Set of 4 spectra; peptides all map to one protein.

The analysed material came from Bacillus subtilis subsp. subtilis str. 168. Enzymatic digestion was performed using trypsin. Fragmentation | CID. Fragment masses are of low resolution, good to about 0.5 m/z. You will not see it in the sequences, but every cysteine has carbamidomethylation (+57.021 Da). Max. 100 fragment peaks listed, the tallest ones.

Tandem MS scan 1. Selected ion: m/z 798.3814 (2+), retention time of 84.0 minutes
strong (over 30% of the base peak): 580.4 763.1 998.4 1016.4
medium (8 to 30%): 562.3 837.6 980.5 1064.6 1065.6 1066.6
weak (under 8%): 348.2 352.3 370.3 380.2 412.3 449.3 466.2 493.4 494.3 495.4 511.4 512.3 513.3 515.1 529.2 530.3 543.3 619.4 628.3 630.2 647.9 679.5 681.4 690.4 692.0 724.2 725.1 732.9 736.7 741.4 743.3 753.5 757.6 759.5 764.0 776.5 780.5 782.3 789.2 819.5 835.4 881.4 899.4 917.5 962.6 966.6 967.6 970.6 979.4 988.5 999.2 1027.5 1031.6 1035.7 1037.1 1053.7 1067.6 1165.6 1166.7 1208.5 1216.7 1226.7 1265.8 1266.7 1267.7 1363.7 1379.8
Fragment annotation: 370.3 = y3+, 580.4 = y5+, 679.5 = y6+, 780.5 = y7+, 837.6 = y8+, 966.6 = y9+, 1053.7 = y10+, 1216.7 = y11+, 1379.8 = y12+, 690.4 = y12++, 380.2 = b3+, 543.3 = b4+, 759.5 = b6+, 917.5 = b8+, 1016.4 = b9+, 1226.7 = b11+, 562.3 = y5-H2O+, 819.5 = y8-H2O+, 741.4 = b6-H2O+, 899.4 = b8-H2O+, 998.4 = b9-H2O+, 967.6 = y9+ 13C, 999.2 = b9-H2O+ 13C
Sequence: SEYYSEGTVPLHTL
Certainty: 99%
Other contenders: none close

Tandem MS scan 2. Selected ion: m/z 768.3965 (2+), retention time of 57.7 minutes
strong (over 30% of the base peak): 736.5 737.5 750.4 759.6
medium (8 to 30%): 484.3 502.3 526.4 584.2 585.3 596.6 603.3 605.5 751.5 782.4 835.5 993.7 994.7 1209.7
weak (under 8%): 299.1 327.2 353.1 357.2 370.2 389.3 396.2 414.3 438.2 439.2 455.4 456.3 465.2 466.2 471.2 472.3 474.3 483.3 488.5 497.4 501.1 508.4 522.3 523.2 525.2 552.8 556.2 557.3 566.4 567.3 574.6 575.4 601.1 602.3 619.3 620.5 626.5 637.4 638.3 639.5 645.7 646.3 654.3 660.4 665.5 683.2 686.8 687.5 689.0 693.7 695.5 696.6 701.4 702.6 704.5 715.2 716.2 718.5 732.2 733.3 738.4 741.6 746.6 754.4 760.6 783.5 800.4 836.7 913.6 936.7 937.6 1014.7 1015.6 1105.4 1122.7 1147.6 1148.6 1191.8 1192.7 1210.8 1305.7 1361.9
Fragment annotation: 389.3 = y3+, 526.4 = y4+, 736.5 = y6+, 835.5 = y7+, 936.7 = y8+, 993.7 = y9+, 497.4 = y9++, 1122.7 = y10+, 1209.7 = y11+, 605.5 = y11++, 327.2 = b2+, 414.3 = b3+, 701.4 = b6+, 800.4 = b7+, 1147.6 = b10+, 718.5 = y6-H2O+, 1191.8 = y11-H2O+, 1192.7 = y11-NH3+, 596.6 = y11-H2O++, 396.2 = b3-H2O+, 525.2 = b4-H2O+, 782.4 = b7-H2O+, 299.1 = a2+, 759.6 = p-H2O++, 737.5 = y6+ 13C, 783.5 = b7-H2O+ 13C, 836.7 = y7+ 13C, 994.7 = y9+ 13C, 1148.6 = b10+ 13C, 1210.8 = y11+ 13C
Sequence: YYSEGTVPLHTLR
Certainty: 99%
Other contenders: none close

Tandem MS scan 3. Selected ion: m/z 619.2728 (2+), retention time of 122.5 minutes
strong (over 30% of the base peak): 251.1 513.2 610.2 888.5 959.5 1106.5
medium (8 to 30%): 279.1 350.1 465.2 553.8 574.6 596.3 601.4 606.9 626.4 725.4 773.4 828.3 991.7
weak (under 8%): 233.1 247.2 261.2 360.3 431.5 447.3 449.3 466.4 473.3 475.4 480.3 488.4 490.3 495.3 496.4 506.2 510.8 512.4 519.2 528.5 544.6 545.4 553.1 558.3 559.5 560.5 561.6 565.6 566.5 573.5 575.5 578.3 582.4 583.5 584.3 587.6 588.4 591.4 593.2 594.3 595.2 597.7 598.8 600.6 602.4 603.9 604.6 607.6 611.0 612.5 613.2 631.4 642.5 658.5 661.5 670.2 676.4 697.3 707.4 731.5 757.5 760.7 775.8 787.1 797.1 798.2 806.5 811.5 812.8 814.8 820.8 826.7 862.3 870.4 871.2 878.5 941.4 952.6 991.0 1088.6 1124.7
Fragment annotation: 247.2 = y2+, 513.2 = y4+, 626.4 = y5+, 773.4 = y6+, 888.5 = y7+, 959.5 = y8+, 279.1 = b2+, 350.1 = b3+, 465.2 = b4+, 725.4 = b6+, 991.7 = b8+, 1106.5 = b9+, 553.8 = b9++, 495.3 = y4-H2O+, 941.4 = y8-H2O+, 261.2 = b2-H2O+, 447.3 = b4-H2O+, 594.3 = b5-H2O+, 707.4 = b6-H2O+, 1088.6 = b9-H2O+, 251.1 = a2+, 610.2 = p-H2O++
Sequence: DYADFLHEDL
Certainty: 99%
Other contenders: none close

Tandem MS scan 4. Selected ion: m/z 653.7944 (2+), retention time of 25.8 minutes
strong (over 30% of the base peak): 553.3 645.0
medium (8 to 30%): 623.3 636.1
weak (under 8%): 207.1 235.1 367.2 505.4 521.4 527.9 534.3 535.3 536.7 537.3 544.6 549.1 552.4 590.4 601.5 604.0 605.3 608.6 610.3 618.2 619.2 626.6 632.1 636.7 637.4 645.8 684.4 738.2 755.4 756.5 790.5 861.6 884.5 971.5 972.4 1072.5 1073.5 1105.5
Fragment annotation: 684.4 = y6+, 755.4 = y7+, 884.5 = y8+, 971.5 = y9+, 1072.5 = y10+, 235.1 = b2+, 623.3 = b6+, 527.9 = y10-H2O++, 534.3 = b5-H2O+, 605.3 = b6-H2O+, 645.0 = p-H2O++, 756.5 = y7+ 13C, 972.4 = y9+ 13C, 1073.5 = y10+ 13C
Sequence: YATSEADTTYGK
Certainty: 99%
Other contenders: none close

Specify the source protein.
Small ribosomal subunit protein uS3 (rpsC, P21465).

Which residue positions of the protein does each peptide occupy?
DYADFLHEDL (27-36), SEYYSEGTVPLHTL (164-177), YYSEGTVPLHTLR (166-178), YATSEADTTYGK (183-194).

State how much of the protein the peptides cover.
37 of 218 residues, which is 17%.